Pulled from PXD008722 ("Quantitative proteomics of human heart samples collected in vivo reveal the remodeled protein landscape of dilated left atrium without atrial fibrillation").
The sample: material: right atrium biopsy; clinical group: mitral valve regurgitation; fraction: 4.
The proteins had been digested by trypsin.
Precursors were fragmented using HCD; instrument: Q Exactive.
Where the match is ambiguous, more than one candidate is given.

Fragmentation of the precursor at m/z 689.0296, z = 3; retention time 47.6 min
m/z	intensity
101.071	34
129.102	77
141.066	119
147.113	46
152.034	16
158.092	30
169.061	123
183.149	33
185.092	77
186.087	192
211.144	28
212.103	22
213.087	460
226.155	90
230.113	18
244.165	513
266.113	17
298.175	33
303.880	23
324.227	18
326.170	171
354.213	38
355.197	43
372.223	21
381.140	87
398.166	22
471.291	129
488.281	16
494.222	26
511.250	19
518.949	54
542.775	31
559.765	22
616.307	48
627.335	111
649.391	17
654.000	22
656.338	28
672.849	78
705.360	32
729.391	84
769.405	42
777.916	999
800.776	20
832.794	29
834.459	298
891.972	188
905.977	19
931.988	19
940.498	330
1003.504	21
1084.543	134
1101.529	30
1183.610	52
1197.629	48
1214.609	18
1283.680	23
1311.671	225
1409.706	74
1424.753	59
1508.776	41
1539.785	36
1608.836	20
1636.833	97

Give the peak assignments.
y1 at 147.113, y2 at 244.165, y3 at 372.223, y4 at 471.291, y9^2 at 559.765, y10^2 at 616.307, y11^2 at 672.849, y12^2 at 729.391, y13^2 at 777.916, y15^2 at 891.972, y16^2 at 940.498, y16^3 at 627.335, b2 at 186.087, b4 at 398.166, b5 at 511.250, y1-H2O at 129.102, y2-H2O at 226.155, y3-H2O at 354.213, y3-NH3 at 355.197, y13-NH3^2 at 769.405, y16-NH3^2 at 931.988, b2-NH3 at 169.061, b3-NH3 at 266.113, b4-NH3 at 381.140, b5-NH3 at 494.222, a2 at 158.092, int. LP-CO at 183.149, int. PD-CO at 185.092, int. LP at 211.144, int. NP at 212.103, int. PD at 213.087, int. LPI at 324.227, int. PDL at 326.170, int. PDLPIL at 649.391, Imm-Q at 101.071

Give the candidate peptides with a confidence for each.
ANPDLPILIREC[Carbamidomethyl]SDVQPK, firm, 99%